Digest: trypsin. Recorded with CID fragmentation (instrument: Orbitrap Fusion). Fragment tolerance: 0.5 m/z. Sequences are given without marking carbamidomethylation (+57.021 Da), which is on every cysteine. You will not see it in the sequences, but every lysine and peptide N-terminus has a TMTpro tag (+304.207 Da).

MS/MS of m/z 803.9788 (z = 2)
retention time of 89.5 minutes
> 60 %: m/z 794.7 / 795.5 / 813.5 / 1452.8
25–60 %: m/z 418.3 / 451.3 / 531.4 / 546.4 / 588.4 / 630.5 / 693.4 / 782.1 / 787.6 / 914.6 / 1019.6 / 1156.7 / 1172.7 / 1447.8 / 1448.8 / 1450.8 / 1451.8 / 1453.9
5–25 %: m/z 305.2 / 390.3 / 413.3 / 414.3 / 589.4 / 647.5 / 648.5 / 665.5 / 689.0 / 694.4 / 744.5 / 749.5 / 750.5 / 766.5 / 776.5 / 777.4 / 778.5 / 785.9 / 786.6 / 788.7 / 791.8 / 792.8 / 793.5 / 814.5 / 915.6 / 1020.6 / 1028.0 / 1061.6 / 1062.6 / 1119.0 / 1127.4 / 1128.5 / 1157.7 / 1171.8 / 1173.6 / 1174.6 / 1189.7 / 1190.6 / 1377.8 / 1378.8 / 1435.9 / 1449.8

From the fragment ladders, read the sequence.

For the precursor at m/z 803.9788 in charge state 2+, the neutral mass is 1605.943 Da.

y series, read from the C-terminus, beginning at water plus a proton (19.018):
y1 451.3: +432.3 = K(+304.21)
y2 588.4: +137.1 = H
y4 813.5: +225.1 = a gap that may be P + Q (this step gives no order)
y5 914.6: +101.1 = T
y6 1061.6: +147.0 = F
y7 1189.7: +128.1 = Q
Beyond the last y ion, up to the whole peptide (MH+): 417.3 = L/I with the terminal +304.21

Starting from a proton (1.007), the b series reads from the N-terminus:
b1 418.3: +417.3 = L/I with the terminal +304.21
b2 546.4: +128.1 = Q
b3 693.4: +147.0 = F
b? 1019.6: +326.2 = tentatively Y + Y
b? 1156.7: +137.1 = H
What remains between the final b ion and the whole peptide (MH+, less water)? 432.2 = K(+304.21)

Combined: LQFT[225.1 Da]HK. These steps give only the mass of each gap. I and L are not distinguished.

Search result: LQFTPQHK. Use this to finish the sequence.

PQ accounts for the 225.1 gap (calc. 225.111).
Calculated mass 1605.949 Da; observed 1605.943 Da.

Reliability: very strong
Fragment assignments: a1 (390.3) | b1 (418.3) | y1 (451.3) | y6^2 (531.4) | b2 (546.4) | y2 (588.4) | y2 iso1 (589.4) | a3 (665.5) | b3 (693.4) | b3 iso1 (694.4) | a4 (766.5) | b4-H2O (776.5) | y4 (813.5) | y4 iso1 (814.5) | y5 (914.6) | y5 iso1 (915.6) | b6 (1019.6) | b6 iso1 (1020.6) | y6 (1061.6) | y6 iso1 (1062.6) | b7 (1156.7) | b7 iso1 (1157.7) | y7-H2O (1171.8) | y7-NH3 (1172.7) | y7-NH3 iso1 (1173.6) | y7 (1189.7) | y7 iso1 (1190.6)